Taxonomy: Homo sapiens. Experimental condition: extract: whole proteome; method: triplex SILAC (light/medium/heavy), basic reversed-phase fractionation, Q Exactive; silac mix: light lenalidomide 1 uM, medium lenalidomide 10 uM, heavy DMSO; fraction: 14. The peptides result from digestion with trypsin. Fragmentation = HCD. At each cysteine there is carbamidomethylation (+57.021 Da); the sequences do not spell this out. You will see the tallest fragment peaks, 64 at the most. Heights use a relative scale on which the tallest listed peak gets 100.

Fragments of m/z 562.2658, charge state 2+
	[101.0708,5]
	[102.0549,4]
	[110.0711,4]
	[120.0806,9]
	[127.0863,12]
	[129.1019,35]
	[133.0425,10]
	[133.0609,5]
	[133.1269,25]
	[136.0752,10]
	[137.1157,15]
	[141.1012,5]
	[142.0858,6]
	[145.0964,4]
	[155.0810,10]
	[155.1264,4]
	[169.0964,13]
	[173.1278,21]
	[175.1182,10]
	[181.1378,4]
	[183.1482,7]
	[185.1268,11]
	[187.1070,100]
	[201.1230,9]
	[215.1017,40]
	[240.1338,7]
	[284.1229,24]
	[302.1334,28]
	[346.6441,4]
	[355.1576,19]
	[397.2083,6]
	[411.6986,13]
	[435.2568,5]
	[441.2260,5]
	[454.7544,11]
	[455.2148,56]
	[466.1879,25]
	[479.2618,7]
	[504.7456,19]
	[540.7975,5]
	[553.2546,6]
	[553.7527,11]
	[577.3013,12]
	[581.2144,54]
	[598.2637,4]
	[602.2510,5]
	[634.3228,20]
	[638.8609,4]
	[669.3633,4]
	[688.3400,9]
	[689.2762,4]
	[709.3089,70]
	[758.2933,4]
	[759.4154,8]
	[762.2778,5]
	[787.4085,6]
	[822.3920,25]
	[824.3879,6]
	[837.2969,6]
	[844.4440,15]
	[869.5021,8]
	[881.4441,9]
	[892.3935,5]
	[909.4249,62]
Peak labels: y1 175.12 | y3 466.19 | y4 581.21 | y5 709.31 | y5(2+) 355.16 | y6 822.39 | y6(2+) 411.70 | y7 909.42 | y7(2+) 455.21 | y8(2+) 504.75 | b2 215.10 | b3 302.13 | y5-17(2+) 346.64 | y7-17 892.39 | b3-18 284.12 | b4-18 397.21 | a2 187.11 | parent-18(2+) 553.25 | parent-17(2+) 553.75 | int. SL-28 173.13 | int. SL 201.12 | immonium C(cam) 133.04
Peptide: DVSLKDCMR (99%)
Elemental formula: C44H78N14O16S2 | Error: +0.8 ppm | Intensity explained: 63% | Bond coverage: 7 of 8 | Source protein: DNA mismatch repair protein Msh6 (MSH6, P52701) | Protein positions: 1026-1034 | Taxon: Homo sapiens